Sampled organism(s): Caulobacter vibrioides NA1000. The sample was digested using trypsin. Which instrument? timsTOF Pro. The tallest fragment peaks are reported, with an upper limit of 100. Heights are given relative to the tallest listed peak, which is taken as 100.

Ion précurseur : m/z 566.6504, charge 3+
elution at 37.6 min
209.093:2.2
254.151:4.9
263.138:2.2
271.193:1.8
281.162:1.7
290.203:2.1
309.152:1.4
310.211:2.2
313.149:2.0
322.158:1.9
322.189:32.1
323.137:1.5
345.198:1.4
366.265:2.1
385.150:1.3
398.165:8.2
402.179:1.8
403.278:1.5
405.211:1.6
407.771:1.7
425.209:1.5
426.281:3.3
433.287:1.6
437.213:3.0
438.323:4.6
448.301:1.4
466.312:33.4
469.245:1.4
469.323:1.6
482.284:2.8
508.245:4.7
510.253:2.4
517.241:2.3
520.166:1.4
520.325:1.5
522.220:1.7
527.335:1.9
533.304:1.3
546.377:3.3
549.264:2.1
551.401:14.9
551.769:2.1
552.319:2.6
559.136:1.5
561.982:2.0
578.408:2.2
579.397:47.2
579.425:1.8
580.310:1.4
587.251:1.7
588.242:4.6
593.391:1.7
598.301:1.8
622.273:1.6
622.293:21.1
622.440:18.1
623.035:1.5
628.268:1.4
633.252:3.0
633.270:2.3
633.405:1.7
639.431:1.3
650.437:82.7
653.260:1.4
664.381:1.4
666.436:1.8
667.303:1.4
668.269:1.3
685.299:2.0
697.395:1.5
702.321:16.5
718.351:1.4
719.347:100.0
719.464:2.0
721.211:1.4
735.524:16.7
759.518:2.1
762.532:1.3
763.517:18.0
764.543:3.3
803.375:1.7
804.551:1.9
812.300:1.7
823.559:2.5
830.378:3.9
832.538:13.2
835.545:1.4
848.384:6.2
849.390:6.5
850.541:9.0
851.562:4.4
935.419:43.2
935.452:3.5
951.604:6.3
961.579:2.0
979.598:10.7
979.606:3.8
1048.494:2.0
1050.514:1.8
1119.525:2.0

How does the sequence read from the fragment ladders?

A neutral mass of 1696.929 Da follows from the precursor at m/z 566.6504 with charge 3+.

y ladder (C-terminus first), start = water + proton (19.018):
y2 322.189: +303.171 = maybe F + R; order not shown
y3 437.213: +115.024 = D
y4 508.245: +71.032 = A
y5 622.293: +114.048 = N
y6 719.347: +97.054 = P
y7 848.384: +129.037 = E
y8 935.419: +87.035 = S
y9 1048.494: +113.075 = L/I
y10 1119.525: +71.031 = A
The gap from the last y ion to the whole peptide (MH+) is 578.41, which corresponds to unidentified residues

From a start of one proton (1.007), the b ions read from the N-terminal end:
b(n) 466.312: +465.305 = unidentified residues
b(n) 579.397: +113.085 = L/I
b(n) 650.437: +71.040 = A
b(n) 763.517: +113.080 = L/I
b(n) 850.541: +87.024 = S
b(n) 979.598: +129.057 = E

Sequence with mass gaps: <gap 465.305>LALSEPNAD<gap 303.171>. L = Leu or Ile.

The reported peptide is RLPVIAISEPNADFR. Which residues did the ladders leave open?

The gap of 465.305 is RLPV, calculated 465.306.
The gap of 303.171 is FR, calculated 303.170.
The whole peptide comes to 1696.926 Da, against 1696.929 measured.

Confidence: 99%
Fragment assignments: b5^2 290.203; LPV internal 310.211; y2 322.189; PNAD internal 398.165; y3 437.213; b4-H2O 448.301; b4 466.312; y4 508.245; a5 551.401; y10-NH3^2 551.769; b5 579.397; y5 622.293; a6 622.440; b6-NH3 633.405; b6 650.437; y6-NH3 702.321; y6 719.347; a7 735.524; b7 763.517; y7-H2O 830.378; b8-H2O 832.538; y7 848.384; y7 iso1 849.390; b8 850.541; y8 935.419; b9-H2O 961.579; b9 979.598; y9 1048.494; y10 1119.525